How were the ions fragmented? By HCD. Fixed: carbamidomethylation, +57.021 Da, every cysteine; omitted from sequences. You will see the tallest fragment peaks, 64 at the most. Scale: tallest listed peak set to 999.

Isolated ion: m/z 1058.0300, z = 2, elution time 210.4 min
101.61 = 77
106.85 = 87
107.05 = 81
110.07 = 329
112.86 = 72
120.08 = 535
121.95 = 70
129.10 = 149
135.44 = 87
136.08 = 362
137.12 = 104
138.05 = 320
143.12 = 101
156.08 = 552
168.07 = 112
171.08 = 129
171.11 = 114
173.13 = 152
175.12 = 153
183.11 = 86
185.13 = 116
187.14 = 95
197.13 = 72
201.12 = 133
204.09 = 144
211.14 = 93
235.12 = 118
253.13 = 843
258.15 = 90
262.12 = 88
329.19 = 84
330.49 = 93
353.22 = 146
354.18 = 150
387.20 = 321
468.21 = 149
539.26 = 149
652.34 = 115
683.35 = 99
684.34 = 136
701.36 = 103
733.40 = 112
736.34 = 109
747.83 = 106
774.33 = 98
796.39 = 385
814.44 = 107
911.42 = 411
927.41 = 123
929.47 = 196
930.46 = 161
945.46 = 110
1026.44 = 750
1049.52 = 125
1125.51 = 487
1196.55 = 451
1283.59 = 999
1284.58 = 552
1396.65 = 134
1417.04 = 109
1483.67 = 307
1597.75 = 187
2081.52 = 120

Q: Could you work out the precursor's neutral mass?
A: 2114.045 Da, found by subtracting 1.00728 from the m/z and multiplying the difference by 2.

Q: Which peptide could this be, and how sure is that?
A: LGLSFNSISAVDN[+0.9840]GSLANTPH
Reliability: almost certain

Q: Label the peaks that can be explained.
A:
y1 156.08
y2 253.13
y3 354.18
y4 468.21
y5 539.26
y6 652.34
y8 796.39
y9 911.42
y10 1026.44
y11 1125.51
y12 1196.55
y13 1283.59
y14 1396.65
y15 1483.67
y16 1597.75
b2 171.11
b4-H2O 353.22
b7-H2O 701.36
b8-H2O 814.44
a2 143.12
parent-NH3^2 1049.52
internal LS-CO 173.13
internal LS-H2O 183.11
internal LA 185.13
internal LS 201.12
internal FN 262.12
Imm-H 110.07
Imm-F 120.08

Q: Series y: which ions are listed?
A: y1, y2, y3, y4, y5, y6, y8, y9, y10, y11, y12, y13, y14, y15 and y16.

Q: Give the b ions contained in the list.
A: b2.

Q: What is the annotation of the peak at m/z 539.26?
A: The identity of the m/z 539.26 peak is y5: the last 5 residues (ANTPH), charge 1+.